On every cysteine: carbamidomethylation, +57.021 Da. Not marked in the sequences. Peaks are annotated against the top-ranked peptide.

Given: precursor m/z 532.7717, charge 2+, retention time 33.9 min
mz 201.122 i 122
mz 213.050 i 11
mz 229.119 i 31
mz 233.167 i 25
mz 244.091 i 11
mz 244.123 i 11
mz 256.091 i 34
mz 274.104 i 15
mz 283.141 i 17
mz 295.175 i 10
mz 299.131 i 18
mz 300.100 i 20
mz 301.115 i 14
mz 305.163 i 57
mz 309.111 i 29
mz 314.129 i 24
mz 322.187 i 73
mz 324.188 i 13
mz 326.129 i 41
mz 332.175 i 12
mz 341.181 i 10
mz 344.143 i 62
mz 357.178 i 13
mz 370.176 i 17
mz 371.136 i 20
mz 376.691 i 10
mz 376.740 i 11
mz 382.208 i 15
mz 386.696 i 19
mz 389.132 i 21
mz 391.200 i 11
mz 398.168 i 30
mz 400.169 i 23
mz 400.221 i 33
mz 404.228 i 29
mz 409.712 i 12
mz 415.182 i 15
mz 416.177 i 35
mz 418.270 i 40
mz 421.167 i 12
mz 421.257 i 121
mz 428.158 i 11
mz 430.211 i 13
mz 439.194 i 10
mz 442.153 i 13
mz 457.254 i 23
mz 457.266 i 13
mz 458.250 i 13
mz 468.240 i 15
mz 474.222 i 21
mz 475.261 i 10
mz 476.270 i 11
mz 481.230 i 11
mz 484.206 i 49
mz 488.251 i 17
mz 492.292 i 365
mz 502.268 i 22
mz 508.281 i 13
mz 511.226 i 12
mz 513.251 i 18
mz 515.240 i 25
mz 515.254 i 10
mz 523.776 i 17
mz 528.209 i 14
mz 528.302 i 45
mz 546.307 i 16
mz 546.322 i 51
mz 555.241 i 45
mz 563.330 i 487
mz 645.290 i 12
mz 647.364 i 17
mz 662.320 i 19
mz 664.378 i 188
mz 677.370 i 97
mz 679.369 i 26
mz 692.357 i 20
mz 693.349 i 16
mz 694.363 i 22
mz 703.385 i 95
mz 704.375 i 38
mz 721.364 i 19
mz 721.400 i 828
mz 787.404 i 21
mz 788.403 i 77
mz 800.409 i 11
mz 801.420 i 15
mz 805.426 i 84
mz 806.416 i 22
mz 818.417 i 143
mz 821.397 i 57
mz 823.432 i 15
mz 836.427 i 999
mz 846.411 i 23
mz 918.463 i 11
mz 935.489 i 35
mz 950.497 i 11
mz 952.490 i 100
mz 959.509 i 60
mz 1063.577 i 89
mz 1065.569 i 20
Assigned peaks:
y2 +FR	322.19
y3 +V	421.26
y4 +A	492.29
y5 +A	563.33
y6 +T	664.38
y7 +G	721.40
y8 +D	836.43
y9++ +L	475.26
b2 +DL	229.12
b3 +D	344.14
y2-NH3	305.16
y3-NH3	404.23
y5-NH3	546.31
y7-H2O	703.39
y7-NH3	704.38
y8-H2O	818.42
y8-H2O++	409.71
b5-H2O	484.21
b6-H2O	555.24
a2	201.12
DGT-H2O internal	256.09
DGT internal	274.10
Hits: {"DLDGTAAVFR": "99%"}
Precursor error: -0.9 ppm; Matched intensity: 67%; Protein match: TonB-dependent receptor (CCNA_02048, A0A0H3C9P0); Position in protein: 259-268; Taxon: Caulobacter vibrioides

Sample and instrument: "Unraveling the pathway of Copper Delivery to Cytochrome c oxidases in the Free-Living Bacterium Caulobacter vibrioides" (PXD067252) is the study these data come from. Species of origin: Caulobacter vibrioides NA1000. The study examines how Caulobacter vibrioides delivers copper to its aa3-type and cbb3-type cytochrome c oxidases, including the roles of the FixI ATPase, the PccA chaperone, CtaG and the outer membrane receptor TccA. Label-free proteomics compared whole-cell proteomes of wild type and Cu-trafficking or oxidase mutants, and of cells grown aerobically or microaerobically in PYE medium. Experimental condition: strain: NA1000; material: whole cells. The digest was prepared with trypsin. The peptides were measured on timsTOF Pro.